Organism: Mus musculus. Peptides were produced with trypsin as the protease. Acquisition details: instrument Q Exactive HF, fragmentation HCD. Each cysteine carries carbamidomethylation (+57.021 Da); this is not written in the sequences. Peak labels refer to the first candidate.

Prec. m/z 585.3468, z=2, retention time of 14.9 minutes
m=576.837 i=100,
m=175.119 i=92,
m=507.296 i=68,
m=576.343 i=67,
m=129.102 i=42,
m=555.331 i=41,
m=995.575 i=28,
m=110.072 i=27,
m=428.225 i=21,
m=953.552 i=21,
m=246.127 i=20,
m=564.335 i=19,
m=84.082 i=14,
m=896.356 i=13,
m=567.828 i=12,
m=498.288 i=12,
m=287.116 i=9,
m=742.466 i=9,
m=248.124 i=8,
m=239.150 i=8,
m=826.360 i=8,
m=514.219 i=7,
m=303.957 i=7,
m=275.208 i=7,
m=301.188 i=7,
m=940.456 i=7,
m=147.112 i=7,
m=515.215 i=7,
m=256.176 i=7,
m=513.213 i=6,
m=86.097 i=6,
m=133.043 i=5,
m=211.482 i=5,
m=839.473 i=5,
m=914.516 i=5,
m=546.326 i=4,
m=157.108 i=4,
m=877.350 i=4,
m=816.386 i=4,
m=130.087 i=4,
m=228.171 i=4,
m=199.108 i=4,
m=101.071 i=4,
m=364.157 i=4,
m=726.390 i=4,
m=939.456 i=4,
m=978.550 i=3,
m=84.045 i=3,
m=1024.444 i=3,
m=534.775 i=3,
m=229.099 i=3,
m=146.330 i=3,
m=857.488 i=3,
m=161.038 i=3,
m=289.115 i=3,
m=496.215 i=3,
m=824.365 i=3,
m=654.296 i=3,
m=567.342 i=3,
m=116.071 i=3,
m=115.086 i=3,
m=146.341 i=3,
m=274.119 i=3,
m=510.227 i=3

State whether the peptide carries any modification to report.
The answer is no.

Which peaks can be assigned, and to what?
y1 at 175.119; y7 at 742.466; y8 at 857.488; y9 at 914.516; b2 at 256.176; b4 at 428.225; b8 at 726.390; b9 at 839.473; b10 at 995.575; b10²⁺ at 498.288; y1-H2O at 157.108; b2-NH3 at 239.150; b10-NH3 at 978.550; p-H2O²⁺ at 576.343; p-NH3²⁺ at 576.837; immonium L/I at 86.097

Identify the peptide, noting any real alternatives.
VRGDAGVALRR (confidence 99%)

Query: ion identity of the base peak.
What appears at m/z 576.837 is p-NH3²⁺, namely the whole peptide after loss of ammonia.